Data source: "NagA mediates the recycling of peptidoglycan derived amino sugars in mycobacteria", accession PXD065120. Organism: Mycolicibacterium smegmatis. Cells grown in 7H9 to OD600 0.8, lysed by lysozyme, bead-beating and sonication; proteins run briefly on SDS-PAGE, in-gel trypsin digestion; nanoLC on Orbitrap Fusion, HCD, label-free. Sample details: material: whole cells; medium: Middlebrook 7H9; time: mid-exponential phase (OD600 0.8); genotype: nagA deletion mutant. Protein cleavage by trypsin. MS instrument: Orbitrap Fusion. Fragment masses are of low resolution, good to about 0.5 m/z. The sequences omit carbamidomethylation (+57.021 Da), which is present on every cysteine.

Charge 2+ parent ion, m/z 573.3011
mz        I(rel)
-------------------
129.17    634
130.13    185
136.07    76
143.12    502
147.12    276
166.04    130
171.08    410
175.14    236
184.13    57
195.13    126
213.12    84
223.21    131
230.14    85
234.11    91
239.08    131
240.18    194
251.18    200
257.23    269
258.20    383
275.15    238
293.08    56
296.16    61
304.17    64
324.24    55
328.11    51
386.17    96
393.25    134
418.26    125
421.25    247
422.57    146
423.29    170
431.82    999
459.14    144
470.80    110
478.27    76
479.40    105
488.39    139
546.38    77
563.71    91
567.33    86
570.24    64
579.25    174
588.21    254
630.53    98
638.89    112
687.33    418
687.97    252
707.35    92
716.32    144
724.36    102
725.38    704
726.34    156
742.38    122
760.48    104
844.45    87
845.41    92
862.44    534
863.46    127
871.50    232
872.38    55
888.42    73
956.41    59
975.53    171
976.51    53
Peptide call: AVIHGTYEQK
How sure: 99%
Modified residues: none; Formula: C51H80N14O16; Calculated mass: 1144.5877 Da; Mass error: -0.0 ppm; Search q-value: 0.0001; From protein: Phospholipid-binding protein, PBP family (MSMEG_4199, A0QZZ0); Position in protein: 164-173; Taxon: Mycolicibacterium smegmatis; Stretches of unproven order: A1-V2
Peak labels:
129.17 y1-H2O+
136.07 imm. Y
143.12 a2+
147.12 y1+
171.08 b2+
257.23 y2-H2O+
275.15 y2+
386.17 y3-H2O+
393.25 a4+
421.25 b4+
431.82 y7++
478.27 b5+
488.39 y8++
567.33 y4+
579.25 b6+
707.35 y6-H2O+
724.36 b7-H2O+
725.38 y6+
726.34 y6+ isotope
742.38 b7+
844.45 y7-H2O+
845.41 y7-NH3+
862.44 y7+
863.46 y7+ isotope
871.50 b8+
872.38 b8+ isotope
975.53 y8+
976.51 y8+ isotope